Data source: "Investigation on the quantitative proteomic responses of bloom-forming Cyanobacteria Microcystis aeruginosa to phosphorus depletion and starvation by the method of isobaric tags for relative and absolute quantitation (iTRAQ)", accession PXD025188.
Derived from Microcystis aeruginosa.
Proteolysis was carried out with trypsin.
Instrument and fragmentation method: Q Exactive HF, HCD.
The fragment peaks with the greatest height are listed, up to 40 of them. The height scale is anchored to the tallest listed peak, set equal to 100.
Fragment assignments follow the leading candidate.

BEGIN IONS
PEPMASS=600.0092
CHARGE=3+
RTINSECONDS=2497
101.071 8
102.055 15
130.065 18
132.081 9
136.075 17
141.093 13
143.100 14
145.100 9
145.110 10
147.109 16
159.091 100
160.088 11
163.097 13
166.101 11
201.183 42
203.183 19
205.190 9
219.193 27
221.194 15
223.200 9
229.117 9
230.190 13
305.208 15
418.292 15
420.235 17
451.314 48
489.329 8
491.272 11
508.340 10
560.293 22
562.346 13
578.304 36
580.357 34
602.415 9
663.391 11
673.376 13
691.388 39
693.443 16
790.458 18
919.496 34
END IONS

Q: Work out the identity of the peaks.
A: 451.314 y1 +K[iTRAQ8plex], 580.357 y2 +E, 693.443 y3 +L, 420.235 b1 +[iTRAQ8plex]-D, 491.272 b2 +A, 578.304 b3 +S, 691.388 b4 +I, 790.458 b5 +V, 919.496 b6 +E, 562.346 y2-H2O, 560.293 b3-H2O, 673.376 b4-H2O, 663.391 a4, 229.117 int. VE, 102.055 imm. E, 159.091 imm. W, 305.208 intact tag

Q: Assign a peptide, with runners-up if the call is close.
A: [iTRAQ8plex]-DASIVEWLEK[iTRAQ8plex], high

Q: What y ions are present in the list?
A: y1, y2 and y3.

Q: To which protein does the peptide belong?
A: DUF3134 domain-containing protein (MAE_00960, B0JFF6), residues 23 to 32.